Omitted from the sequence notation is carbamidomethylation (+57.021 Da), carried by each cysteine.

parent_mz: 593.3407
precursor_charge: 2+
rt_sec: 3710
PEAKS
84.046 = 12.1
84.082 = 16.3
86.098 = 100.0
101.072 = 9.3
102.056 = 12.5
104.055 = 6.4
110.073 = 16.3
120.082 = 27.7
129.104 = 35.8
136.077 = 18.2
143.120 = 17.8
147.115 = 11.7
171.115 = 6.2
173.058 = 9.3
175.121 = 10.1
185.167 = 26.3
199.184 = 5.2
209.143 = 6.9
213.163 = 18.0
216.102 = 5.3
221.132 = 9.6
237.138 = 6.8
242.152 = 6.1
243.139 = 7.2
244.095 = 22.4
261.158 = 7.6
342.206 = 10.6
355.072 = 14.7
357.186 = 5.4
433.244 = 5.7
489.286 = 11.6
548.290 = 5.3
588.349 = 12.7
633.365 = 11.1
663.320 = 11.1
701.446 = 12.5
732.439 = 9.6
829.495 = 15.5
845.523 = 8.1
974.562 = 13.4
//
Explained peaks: 175.121: y1; 489.286: y5; 588.349: y6; 701.446: y7; 829.495: y8; 173.058: b2; 244.095: b3; 216.102: a3; 242.152: int GAI; 84.046: immonium Q-17; 86.098: immonium L/I; 101.072: immonium Q
Interpretation: DGAIQLVSLGGR
Confidence: firm
Modified residues: none; Chemical formula: C50H88N16O17; Error: +13.1 ppm; Bonds covered: 7 of 11; Protein: Agrin (AGRN, O00468); Protein positions: 1789-1800; Measured neutral mass: 1184.667 Da

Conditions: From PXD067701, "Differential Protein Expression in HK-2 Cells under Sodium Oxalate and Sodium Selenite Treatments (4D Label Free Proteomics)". The sample was sourced from Homo sapiens. Experimental condition: strain: HK-2; material: cells; treatment: sodium oxalate. The peptides result from digestion with trypsin. Fragmentation: HCD; instrument: Q Exactive.